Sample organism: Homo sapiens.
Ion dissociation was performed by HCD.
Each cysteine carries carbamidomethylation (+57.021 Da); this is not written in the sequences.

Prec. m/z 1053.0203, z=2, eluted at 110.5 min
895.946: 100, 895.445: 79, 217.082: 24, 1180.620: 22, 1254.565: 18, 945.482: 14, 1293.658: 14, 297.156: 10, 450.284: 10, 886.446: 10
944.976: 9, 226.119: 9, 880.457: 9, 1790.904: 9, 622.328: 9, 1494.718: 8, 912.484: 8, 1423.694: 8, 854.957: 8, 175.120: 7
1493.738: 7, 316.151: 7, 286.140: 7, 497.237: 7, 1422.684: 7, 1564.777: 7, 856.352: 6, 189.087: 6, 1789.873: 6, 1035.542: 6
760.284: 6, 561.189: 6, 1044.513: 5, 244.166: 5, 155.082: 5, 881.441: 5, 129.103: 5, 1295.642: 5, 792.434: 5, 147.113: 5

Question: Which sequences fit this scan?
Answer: SEVPGAAAEGSGGSGVGIGDRFK
Reliability: confident, 99%

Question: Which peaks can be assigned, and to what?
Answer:
y1-H2O	129.103
y1	147.113
PG internal	155.082
a2	189.087
b2	217.082
PGA internal	226.119
IGD internal	286.140
PGAA internal	297.156
b3	316.151
y3	450.284
PGAAAE internal	497.237
y5	622.328
y7	792.434
y20-H2O²⁺	886.446
y20²⁺	895.445
y20²⁺ M+1	895.946
y21²⁺	944.976
y21²⁺ M+1	945.482
y10	1035.542
p-NH3²⁺	1044.513
y14	1293.658
y15	1422.684
y15 M+1	1423.694
y16	1493.738
y17	1564.777
y20	1789.873

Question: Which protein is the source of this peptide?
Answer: Endoplasmic reticulum membrane protein complex subunit 7 (EMC7, Q9NPA0), residues 24 to 46.

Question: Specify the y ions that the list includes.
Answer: y1, y3, y5, y7, y10, y14, y15, y16, y17, y20 and y21.

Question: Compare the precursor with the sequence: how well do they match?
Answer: The calculated m/z equals 1053.0165; accordingly, the error equals +3.6 ppm.

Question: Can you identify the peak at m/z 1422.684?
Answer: The ion y15 gives the peak at m/z 1422.684; it corresponds to the last 15 residues (EGSGGSGVGIGDRFK), charge 1+.